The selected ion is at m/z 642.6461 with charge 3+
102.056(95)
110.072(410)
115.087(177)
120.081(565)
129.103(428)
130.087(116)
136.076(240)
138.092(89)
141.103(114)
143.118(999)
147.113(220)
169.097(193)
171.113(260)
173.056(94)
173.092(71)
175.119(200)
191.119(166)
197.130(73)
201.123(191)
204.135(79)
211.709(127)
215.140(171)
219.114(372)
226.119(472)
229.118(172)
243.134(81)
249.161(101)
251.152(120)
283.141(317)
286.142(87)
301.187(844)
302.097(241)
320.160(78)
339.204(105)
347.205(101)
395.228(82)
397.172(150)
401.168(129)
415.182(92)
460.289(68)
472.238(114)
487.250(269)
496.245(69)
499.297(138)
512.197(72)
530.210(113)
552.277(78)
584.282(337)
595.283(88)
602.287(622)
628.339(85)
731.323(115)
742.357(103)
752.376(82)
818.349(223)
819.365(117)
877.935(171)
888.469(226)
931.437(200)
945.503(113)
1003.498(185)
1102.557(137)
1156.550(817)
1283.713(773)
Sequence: FATPANPAPQLSEN[+0.9840]GEPGK
Match probability: 0.98
Chemical formula: C84H128N22O30
Explained intensity: 46%
Backbone bonds with an ion: 11 of 18
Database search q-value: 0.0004
Observed mass: 1924.916 Da
Peaks accounted for:
147.113	y1
204.135	y2
301.187	y3
487.250	y5
731.323	y7
818.349	y8
931.437	y9
1156.550	y11
219.114	b2
320.160	b3
602.287	b6
129.103	y1-H2O
130.087	y1-NH3
401.168	y8-NH3^2
584.282	b6-H2O
752.376	b8-H2O
191.119	a2
283.141	int. PAN
302.097	int. EN[+0.9840]G
339.204	int. PQL
102.056	imm(E)
120.081	imm(F)

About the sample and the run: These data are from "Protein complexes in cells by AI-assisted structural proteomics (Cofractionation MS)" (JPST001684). The sample was prepared from Bacillus subtilis subsp. subtilis str. 168. Recorded for this sample: strain: 168. Protein digestion was performed with trypsin. Analysis was carried out on Q Exactive.